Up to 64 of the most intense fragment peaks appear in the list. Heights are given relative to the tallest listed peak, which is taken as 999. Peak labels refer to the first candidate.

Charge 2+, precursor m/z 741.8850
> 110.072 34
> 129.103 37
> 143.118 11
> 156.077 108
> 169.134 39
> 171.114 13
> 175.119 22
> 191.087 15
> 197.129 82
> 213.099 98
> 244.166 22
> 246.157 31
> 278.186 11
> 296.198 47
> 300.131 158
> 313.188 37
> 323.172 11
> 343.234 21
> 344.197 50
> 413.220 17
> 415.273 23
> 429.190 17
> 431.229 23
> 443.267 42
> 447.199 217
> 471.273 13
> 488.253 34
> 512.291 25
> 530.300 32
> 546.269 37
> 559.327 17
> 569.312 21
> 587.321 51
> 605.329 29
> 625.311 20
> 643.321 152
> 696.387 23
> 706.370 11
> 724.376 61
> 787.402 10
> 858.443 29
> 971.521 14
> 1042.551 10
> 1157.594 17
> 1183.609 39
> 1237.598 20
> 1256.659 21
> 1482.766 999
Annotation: a2 (143.118); b2 (171.114); y1 (175.119); y2 (246.157); b10-NH3++ (546.269); y10 (1183.609); b11 (1237.598); precursor (1482.766)
Peptide call: GLEPTPERVEEAR (confidence 90%)
Chemical formula: C62H103N19O23
Monoisotopic mass: 1481.7474 Da
Precursor mass error: +5.4 ppm
Explained intensity: 41%
Bonds covered: 4 of 12
Source protein: Uncharacterized protein (SRIMR7_01005, A0ABY3YTB0)
Protein's organism: Streptomyces rimosus
Neutral mass: 1481.755 Da
Order not fixed by the main ion series: G1-L2, P4-E11

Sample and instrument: The sample was obtained from Streptomyces rimosus subsp. rimosus. The sample: material: cells. Digestion: trypsin. Tandem mass spectra were obtained on Q Exactive HF. Note that fragments of known charge are reported as if singly charged.